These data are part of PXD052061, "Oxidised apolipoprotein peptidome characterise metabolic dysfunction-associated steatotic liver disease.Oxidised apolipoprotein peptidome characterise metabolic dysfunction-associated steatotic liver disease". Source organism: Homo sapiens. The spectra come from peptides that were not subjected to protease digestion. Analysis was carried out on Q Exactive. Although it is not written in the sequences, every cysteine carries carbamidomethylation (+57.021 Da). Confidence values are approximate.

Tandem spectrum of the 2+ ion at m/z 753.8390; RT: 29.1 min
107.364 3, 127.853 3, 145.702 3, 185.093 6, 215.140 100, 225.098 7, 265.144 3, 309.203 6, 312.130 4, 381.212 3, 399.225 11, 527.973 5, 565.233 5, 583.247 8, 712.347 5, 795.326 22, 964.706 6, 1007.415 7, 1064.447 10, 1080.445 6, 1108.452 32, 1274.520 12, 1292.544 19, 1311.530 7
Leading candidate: SHSPSSPDPDTPSPV
Conf.: 99%
Mods: none; Calculated mass: 1505.6634 Da; Mass error: +0.0 ppm; Source protein: Stromal interaction molecule 1 (STIM1, Q13586); Neutral mass: 1505.663 Da; Order not fixed by the main ion series: S1-H2, P4-S6, P7-D8, P9-D10, P12-S13, P14-V15
Ion assignments:
internal SP	185.093
y2	215.140
b2	225.098
b3	312.130
y4-18	381.212
y4	399.225
b6-18	565.233
b6	583.247
y7	712.347
b8	795.326
b10	1007.415
b11	1108.452
b13-18	1274.520
b13	1292.544